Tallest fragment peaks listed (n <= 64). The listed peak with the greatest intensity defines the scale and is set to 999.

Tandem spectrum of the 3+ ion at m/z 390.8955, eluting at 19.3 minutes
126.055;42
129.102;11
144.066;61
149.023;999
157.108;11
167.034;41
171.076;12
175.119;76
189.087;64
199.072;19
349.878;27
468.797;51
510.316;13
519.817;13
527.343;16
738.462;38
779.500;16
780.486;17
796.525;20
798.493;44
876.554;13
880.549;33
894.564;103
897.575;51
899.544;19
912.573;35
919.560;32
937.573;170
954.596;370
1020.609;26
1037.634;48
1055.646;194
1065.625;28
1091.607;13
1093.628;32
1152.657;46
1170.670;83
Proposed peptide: DTGTLRPVRR, 99%
Mods: none
Calculated mass: 1169.6629 Da
Precursor error: +1.5 ppm
Explained intensity: 43%
Bonds covered: 6 of 9
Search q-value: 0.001
Protein: E3 ubiquitin-protein ligase DTX4 (DTX4, Q9Y2E6)
Precursor neutral mass: 1169.665 Da
Order taken from the database: L5-R6, P7-R9
Fragment annotation: 954.60 is y8, 1055.65 is y9, 937.57 is y8-NH3, 1170.67 is p, 175.12 is y1, 189.09 is a2, 897.58 is y7, 468.80 is y8-H2O(2+), 1037.63 is y9-H2O, 880.55 is y7-NH3, 796.53 is y6, 199.07 is b2-H2O, 779.50 is y6-NH3, 527.34 is y4, 519.82 is y9-NH3(2+), 510.32 is y4-NH3, 157.11 is y1-H2O

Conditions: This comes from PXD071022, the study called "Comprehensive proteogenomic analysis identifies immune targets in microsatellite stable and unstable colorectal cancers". Source species: Homo sapiens. Conditions of this sample: material: primary tumor tissue (colon); clinical group: colorectal adenocarcinoma; extract: HLA class I peptides (W6/32 immunoprecipitation). Peptides analyzed as is, no protease digest. MS used: Orbitrap Ascend.